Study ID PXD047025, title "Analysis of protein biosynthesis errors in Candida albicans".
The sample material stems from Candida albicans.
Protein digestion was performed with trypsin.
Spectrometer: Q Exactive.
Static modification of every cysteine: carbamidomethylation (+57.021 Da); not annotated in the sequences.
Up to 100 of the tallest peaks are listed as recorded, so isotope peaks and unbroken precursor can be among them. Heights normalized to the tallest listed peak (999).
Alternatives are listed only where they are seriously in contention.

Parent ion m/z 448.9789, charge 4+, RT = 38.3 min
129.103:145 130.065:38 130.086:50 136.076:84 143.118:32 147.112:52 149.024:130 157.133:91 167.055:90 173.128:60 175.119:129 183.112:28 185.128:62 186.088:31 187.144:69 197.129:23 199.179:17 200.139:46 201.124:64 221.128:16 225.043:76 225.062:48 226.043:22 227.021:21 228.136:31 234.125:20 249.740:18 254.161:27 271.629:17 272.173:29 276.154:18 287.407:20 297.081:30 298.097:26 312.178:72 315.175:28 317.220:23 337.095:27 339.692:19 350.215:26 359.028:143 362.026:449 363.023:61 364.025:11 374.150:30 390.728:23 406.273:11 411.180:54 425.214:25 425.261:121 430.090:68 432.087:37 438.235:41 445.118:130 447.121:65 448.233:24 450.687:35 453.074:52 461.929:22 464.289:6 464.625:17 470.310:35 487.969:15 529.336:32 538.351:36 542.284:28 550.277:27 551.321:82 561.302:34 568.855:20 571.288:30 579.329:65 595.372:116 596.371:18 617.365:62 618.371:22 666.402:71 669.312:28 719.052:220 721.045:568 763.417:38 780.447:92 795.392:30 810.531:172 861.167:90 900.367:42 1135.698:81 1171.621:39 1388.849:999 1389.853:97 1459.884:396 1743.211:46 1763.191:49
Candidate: LCHIM(+15.99)DNINAGLLHR
Probability correct: 90%
PTMs: oxidation on M5
Molecular formula: C75H125N25O22S2
Precursor mass error: -0.4 ppm
Intensity explained: 12%
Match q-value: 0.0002
From protein: Isopentenyl-diphosphate delta-isomerase (IDI1, A0A1D8PLI2)
Position in protein: 79-93
Peaks accounted for: 175.12 y1, 312.18 y2, 390.73 y7++, 411.18 b3, 425.26 y3, 450.69 b7++, 538.35 y4, 595.37 y5, 596.37 y5 13C, 666.40 y6, 763.42 y7-NH3, 780.45 y7, 900.37 b7